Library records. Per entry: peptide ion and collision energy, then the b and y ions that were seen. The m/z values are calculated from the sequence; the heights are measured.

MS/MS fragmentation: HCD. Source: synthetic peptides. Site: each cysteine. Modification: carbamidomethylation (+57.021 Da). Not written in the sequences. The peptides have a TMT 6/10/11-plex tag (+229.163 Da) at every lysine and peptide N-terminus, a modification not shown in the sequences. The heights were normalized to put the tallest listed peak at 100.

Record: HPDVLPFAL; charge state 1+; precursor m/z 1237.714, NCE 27
791.461	100% (b5)
367.229	40% (b1)
678.377	33% (b4)
579.309	26% (b3)
871.492	26% (y8)
447.260	19% (y4)
1106.620	14% (b8)
1035.583	8% (b7)
888.514	3% (b6)
560.344	2% (y5)

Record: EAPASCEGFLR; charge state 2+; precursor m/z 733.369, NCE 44
359.213	100% (b1)
175.119	62% (y1)
430.250	50% (b2)
492.293	37% (y4)
598.340	23% (b4)
685.372	16% (b5)
1036.488	13% (y9)
1031.467	9% (b8)
1107.525	9% (y10)
288.203	7% (y2)
527.303	6% (b3)
845.402	6% (b6)
868.398	6% (y7)
621.336	5% (y5)
974.445	5% (b7)
781.366	4% (y6)
939.435	4% (y8)
435.271	3% (y3)
1291.619	2% (b10)

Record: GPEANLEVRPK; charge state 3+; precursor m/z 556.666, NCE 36
364.753	100% (y4 2+)
473.328	71% (y2)
940.494	47% (b7)
698.367	43% (b5)
691.404	28% (y10 2+)
513.287	22% (b3)
598.335	19% (b9 2+)
578.356	17% (y8 2+)
584.324	17% (b4)
811.451	17% (b6)
287.192	16% (b1)
376.276	9% (y1)
237.168	7% (y2 2+)
728.498	5% (y4)
1039.562	5% (b8)
429.274	3% (y5 2+)
485.816	3% (y6 2+)
642.877	3% (y9 2+)
857.541	3% (y5)
1084.668	3% (y7)
1155.705	3% (y8)
629.430	2% (y3)
646.862	2% (b10 2+)
970.625	2% (y6)
1284.747	2% (y9)

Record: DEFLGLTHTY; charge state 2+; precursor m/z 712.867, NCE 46
791.414	100% (b5)
621.308	81% (b3)
474.240	71% (b2)
734.392	41% (b4)
345.197	28% (b1)
904.498	15% (b6)
182.081	5% (y1)
283.129	3% (y2)
420.188	2% (y3)
1005.545	2% (b7)

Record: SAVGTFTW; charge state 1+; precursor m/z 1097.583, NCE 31
487.308	100% (b3)
645.377	99% (b5)
388.239	91% (b2)
792.445	81% (b6)
893.493	61% (b7)
544.329	59% (b4)
317.202	33% (b1)
306.145	9% (y2)
205.097	3% (y1)
710.351	2% (y6)
453.213	1% (y3)

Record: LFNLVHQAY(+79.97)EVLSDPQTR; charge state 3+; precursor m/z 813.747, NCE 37
501.278	100% (y4)
816.518	37% (b5)
717.450	32% (b4)
604.366	19% (b3)
762.876	16% (b10 2+)
541.321	14% (b7 2+)
576.840	14% (b8 2+)
698.355	11% (b9 2+)
477.292	10% (b6 2+)
343.254	9% (b1)
175.119	7% (y1)
490.323	5% (b2)
703.337	5% (y6)
915.489	5% (y8)
953.577	5% (b6)
1358.599	5% (y11)
812.410	4% (b11 2+)
1044.532	4% (y9)
1287.562	3% (y10)
969.982	2% (b14 2+)

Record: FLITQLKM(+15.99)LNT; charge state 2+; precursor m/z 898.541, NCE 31
490.323	100% (b2)
603.407	91% (b3)
839.012	87% (b10 2+)
377.239	72% (b1)
651.931	71% (b7 2+)
1193.676	51% (y8)
832.513	49% (b5)
945.597	48% (b6)
704.454	39% (b4)
781.991	37% (b9 2+)
725.449	32% (b8 2+)
1306.760	28% (y9)
851.486	23% (y5)
1092.628	23% (y7)
1419.844	20% (y10)
964.570	13% (y6)

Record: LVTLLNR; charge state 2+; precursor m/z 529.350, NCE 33
175.119	100% (y1)
656.454	81% (b4)
343.254	67% (b1)
715.446	58% (y6)
769.539	50% (b5)
543.370	48% (b3)
442.323	35% (b2)
616.378	31% (y5)
883.581	31% (b6)
515.330	9% (y4)
402.246	7% (y3)
289.162	6% (y2)

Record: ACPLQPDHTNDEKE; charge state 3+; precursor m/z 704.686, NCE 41
461.238	100% (b2)
671.375	39% (b4)
799.433	34% (b5)
634.361	26% (y3)
301.207	20% (b1)
505.318	19% (y2)
964.478	19% (y6)
863.431	15% (y5)
1011.513	12% (b7)
749.388	11% (y4)
558.291	8% (b3)
551.272	5% (y7 2+)
574.790	5% (b8 2+)
1101.537	5% (y7)
1313.617	4% (y9)
625.313	2% (b9 2+)
657.312	2% (y9 2+)
1216.564	1% (y8)

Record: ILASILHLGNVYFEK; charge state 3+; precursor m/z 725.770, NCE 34
840.576	100% (b6)
489.321	64% (b7 2+)
815.450	61% (y4)
727.492	52% (b5)
1085.583	47% (y7)
631.395	42% (b10 2+)
652.387	37% (y3)
614.407	28% (b4)
680.929	26% (b11 2+)
376.276	22% (y1)
505.318	20% (y2)
1198.667	20% (y8)
545.863	19% (b8 2+)
574.374	19% (b9 2+)
914.518	13% (y5)
1028.561	12% (y6)
668.367	9% (y9 2+)
343.254	8% (b1)
527.375	8% (b3)
456.338	6% (b2)
762.461	5% (b12 2+)
977.635	5% (b7)
1335.726	4% (y9)
835.995	2% (b13 2+)
900.516	1% (b14 2+)

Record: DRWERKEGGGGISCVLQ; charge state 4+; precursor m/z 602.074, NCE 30
147.076	100% (y1)
716.046	90% (b15 3+)
260.160	44% (y2)
753.740	38% (b16 3+)
683.023	22% (b14 3+)
629.679	10% (b13 3+)
600.669	6% (b12 3+)
1073.565	6% (b15 2+)
345.197	4% (b1)
717.385	2% (y12 2+)

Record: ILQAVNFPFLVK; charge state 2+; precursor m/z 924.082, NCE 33
376.276	100% (y1)
832.549	89% (y5)
343.254	87% (b1)
584.397	65% (b3)
655.434	60% (b4)
456.338	58% (b2)
754.502	48% (b5)
868.545	45% (b6)
1015.614	43% (b7)
475.344	40% (y2)
1093.661	28% (y7)
588.428	23% (y3)
979.618	20% (y6)
1192.729	16% (y8)
1263.766	15% (y9)
1504.909	9% (y11)
1391.825	7% (y10)
1259.735	6% (b9)
1372.819	6% (b10)
735.497	5% (y4)
1471.887	5% (b11)